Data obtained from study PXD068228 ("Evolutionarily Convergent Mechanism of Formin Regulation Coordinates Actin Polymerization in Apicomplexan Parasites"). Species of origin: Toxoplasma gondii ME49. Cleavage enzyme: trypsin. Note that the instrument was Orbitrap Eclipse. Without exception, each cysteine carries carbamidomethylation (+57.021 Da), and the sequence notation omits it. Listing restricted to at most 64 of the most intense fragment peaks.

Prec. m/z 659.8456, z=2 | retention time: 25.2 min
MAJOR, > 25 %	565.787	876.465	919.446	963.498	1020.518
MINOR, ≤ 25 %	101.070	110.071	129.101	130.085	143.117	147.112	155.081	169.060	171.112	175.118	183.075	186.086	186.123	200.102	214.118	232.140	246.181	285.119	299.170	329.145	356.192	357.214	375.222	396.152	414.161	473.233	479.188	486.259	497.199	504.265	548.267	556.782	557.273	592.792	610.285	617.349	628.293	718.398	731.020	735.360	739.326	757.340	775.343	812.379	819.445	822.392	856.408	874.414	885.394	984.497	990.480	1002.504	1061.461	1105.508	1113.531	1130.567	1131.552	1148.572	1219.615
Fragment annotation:
147.112	y1 +K
246.181	y2 +V
375.222	y3 +E
504.265	y4 +E
617.349	y5 +L
718.398	y6 +T
819.445	y7 +T
876.465	y8 +G
963.498	y9 +S
1020.518	y10 +G
1148.572	y11 +Q
1219.615	y12 +A
171.112	b2 +VA
299.170	b3 +Q
356.192	b4 +G
129.101	y1-H2O
130.085	y1-NH3
357.214	y3-H2O
486.259	y4-H2O
1002.504	y10-H2O
1130.567	y11-H2O
1131.552	y11-NH3
565.787	y11-H2O(2+)
143.117	a2
186.086	internal QG
200.102	internal AQ
101.070	imm Q
Call: VAQGSGTTLEEVK
Match probability: 99%
Calculated mass: 1317.6776 Da
Error: -0.7 ppm
Explained intensity: 64%
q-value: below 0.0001
Source protein: signal-recognition-particle GTPase (TGME49_313100, A0A125YIZ8)
Residues: 474-486
Organism: Toxoplasma gondii
Neutral mass: 1317.677 Da
Order not shown by the fragments: none